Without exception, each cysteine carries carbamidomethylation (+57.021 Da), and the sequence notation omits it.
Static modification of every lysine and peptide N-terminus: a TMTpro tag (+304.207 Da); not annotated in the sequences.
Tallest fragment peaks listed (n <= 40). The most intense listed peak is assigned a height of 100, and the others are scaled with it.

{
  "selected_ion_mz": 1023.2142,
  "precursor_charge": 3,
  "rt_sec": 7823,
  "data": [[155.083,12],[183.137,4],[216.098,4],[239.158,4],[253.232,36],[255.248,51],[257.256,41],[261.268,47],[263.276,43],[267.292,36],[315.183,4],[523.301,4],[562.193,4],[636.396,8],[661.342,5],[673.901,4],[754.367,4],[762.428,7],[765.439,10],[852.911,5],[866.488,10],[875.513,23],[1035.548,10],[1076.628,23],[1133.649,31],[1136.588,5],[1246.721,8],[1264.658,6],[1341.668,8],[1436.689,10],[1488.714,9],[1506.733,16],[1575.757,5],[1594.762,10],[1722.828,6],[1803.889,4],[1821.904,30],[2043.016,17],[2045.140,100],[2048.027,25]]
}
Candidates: {"SEQLLCTQGDASQVIGPLTEGQK": "99%"}
Modified residues: only the fixed ones | Monoisotopic mass: 3066.6153 Da | Bond coverage: 14 of 22 | Measured neutral mass: 3066.621 Da
Peak annotations:
y3 636.396
b4 762.428
y4 765.439
y5 866.488
b5 875.513
b6 1035.548
y7 1076.628
y8 1133.649
b7 1136.588
y9 1246.721
b8 1264.658
b10 1436.689
b12 1594.762
b13 1722.828
b14-18 1803.889
b14 1821.904

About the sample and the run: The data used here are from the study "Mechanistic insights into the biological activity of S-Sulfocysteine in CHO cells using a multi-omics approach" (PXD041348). The sample was prepared from Cricetulus griseus. The study examines how S-sulfocysteine, a cysteine derivative used in feeds, is taken up and metabolized by antibody-producing CHO-K1 GS cells during a fed-batch process. Cells fed cysteine or S-sulfocysteine were sampled over culture days for metabolomics and TMT-based proteomics. These runs are high-pH fractions of one TMT-multiplexed day-10 proteome sample. Recorded for this sample: run type: fraction series; strain: CHO-K1 GS; material: cells; extract: tryptic peptides, high pH reversed-phase fraction; fraction: fraction 3. Peptides were produced with trypsin as the protease. The spectra were recorded on timsTOF Pro.